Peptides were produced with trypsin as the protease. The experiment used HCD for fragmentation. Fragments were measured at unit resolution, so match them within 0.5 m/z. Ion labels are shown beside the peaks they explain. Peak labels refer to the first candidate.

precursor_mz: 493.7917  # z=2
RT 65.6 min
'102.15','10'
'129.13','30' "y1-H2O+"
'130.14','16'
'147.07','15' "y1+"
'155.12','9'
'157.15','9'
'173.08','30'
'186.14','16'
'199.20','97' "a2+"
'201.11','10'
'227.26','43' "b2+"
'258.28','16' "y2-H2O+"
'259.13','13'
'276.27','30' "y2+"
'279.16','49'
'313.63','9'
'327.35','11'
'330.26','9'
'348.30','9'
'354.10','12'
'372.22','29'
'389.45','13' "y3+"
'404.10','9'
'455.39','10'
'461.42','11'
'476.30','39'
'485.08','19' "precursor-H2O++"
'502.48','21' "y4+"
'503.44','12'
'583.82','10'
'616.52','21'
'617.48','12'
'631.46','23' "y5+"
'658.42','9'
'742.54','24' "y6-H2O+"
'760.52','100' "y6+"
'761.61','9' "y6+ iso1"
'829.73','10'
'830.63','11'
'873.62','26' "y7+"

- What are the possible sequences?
  LIEELIEK
Estimated confidence: 99%
Other contenders: none

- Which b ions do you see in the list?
  b2.

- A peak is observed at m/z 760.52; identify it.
  m/z 760.52 corresponds to y6+, i.e. the last 6 residues (EELIEK), charge 1+.

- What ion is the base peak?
  What appears at m/z 760.52 is y6+, namely the last 6 residues (EELIEK), charge 1+.

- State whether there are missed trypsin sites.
  None were missed.